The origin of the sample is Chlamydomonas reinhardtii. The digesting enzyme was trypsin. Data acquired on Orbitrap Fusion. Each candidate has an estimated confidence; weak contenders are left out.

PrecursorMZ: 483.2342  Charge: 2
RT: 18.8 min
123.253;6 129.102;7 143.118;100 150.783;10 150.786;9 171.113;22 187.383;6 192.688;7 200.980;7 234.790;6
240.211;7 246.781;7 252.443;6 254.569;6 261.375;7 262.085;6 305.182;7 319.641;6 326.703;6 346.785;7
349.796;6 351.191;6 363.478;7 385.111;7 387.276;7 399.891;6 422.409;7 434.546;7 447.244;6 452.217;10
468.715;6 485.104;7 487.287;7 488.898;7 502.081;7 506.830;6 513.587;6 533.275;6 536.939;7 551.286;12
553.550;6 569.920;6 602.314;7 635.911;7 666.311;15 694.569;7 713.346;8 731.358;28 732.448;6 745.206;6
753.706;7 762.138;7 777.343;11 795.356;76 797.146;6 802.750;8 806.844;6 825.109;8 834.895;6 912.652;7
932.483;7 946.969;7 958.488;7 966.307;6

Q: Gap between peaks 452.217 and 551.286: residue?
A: The gap amounts to 99.069; the matching residue is valine (V) at residue mass 99.068.

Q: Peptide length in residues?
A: The peptide has 9 residues.

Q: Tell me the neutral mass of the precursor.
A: The value is 964.454 Da, the product of (m/z − 1.00728) and 2.

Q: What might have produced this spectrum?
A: AVEDVM(ox)ASK
Certainty: firm

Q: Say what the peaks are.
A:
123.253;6[n/a] 129.102;7[y1-18] 143.118;100[a2] 150.783;10[n/a] 150.786;9[n/a] 171.113;22[b2] 187.383;6[n/a] 192.688;7[n/a] 200.980;7[n/a] 234.790;6[n/a]
240.211;7[n/a] 246.781;7[n/a] 252.443;6[n/a] 254.569;6[n/a] 261.375;7[n/a] 262.085;6[n/a] 305.182;7[y3] 319.641;6[n/a] 326.703;6[n/a] 346.785;7[n/a]
349.796;6[n/a] 351.191;6[n/a] 363.478;7[n/a] 385.111;7[n/a] 387.276;7[n/a] 399.891;6[n/a] 422.409;7[n/a] 434.546;7[n/a] 447.244;6[n/a] 452.217;10[y4]
468.715;6[n/a] 485.104;7[n/a] 487.287;7[y5-64] 488.898;7[n/a] 502.081;7[n/a] 506.830;6[n/a] 513.587;6[n/a] 533.275;6[y5-18] 536.939;7[n/a] 551.286;12[y5]
553.550;6[n/a] 569.920;6[n/a] 602.314;7[y6-64] 635.911;7[n/a] 666.311;15[y6] 694.569;7[n/a] 713.346;8[n/a] 731.358;28[y7-64] 732.448;6[n/a] 745.206;6[n/a]
753.706;7[n/a] 762.138;7[n/a] 777.343;11[y7-18] 795.356;76[y7] 797.146;6[n/a] 802.750;8[n/a] 806.844;6[n/a] 825.109;8[n/a] 834.895;6[n/a] 912.652;7[n/a]
932.483;7[n/a] 946.969;7[n/a] 958.488;7[n/a] 966.307;6[n/a]

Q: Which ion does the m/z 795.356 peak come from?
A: m/z 795.356 corresponds to y7, i.e. the last 7 residues (EDVMASK), charge 1+.

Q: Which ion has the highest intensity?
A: You are looking at a2 at m/z 143.118, which corresponds to the first 2 residues (AV), charge 1+, minus CO.